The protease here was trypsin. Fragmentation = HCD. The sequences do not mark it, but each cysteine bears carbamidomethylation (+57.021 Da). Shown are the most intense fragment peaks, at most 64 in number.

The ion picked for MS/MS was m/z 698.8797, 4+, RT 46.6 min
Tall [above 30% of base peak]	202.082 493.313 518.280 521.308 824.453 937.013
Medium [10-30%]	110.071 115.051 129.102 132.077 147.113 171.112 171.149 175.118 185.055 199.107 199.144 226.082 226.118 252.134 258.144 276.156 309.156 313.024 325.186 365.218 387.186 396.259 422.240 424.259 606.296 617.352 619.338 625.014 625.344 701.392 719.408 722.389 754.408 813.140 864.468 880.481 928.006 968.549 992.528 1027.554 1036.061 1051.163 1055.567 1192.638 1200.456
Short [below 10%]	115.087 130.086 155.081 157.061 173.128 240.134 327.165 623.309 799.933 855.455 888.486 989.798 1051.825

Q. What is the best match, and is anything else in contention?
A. SNPPGLGVPTPQTLQLHSLTHVIEEK
Assignment confidence: 99%

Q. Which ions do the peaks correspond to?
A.
110.071  imm H
129.102  y1-H2O
130.086  y1-NH3
147.113  y1
155.081  int(PG)
171.112  int(GL)
185.055  b2-NH3
199.107  int(PT)
202.082  b2
226.118  int(PQ)
252.134  int(PPG)
258.144  y2-H2O
276.156  y2
309.156  int(NPP)
325.186  int(PGLG)
327.165  int(TPQ)
365.218  int(PPGL)
387.186  y3-H2O
422.240  int(PPGLG)
424.259  int(PGLGV)
518.280  y4
521.308  int(PPGLGV)
606.296  b7-NH3
617.352  y5
623.309  b7
625.014  y16(3+)
625.344  y16(3+) 13C
722.389  b8
754.408  y6
824.453  y14(2+)
855.455  y7
864.468  y24(3+)
888.486  y15(2+)
928.006  y16-H2O(2+)
937.013  y16(2+)
968.549  y8
1027.554  y18-NH3(2+)
1036.061  y18(2+)
1055.567  y9
1192.638  y10

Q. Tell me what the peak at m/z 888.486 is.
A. The peak at m/z 888.486 is assigned to y15(2+), which represents the last 15 residues (QTLQLHSLTHVIEEK), charge 2+.

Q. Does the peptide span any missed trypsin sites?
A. No, none.

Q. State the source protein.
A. Septin-12 (SEPTIN12, Q8IYM1), residues 77 to 102.

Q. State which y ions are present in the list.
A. y1, y2, y4, y5, y6, y7, y8, y9, y10, y14, y15, y16, y18 and y24.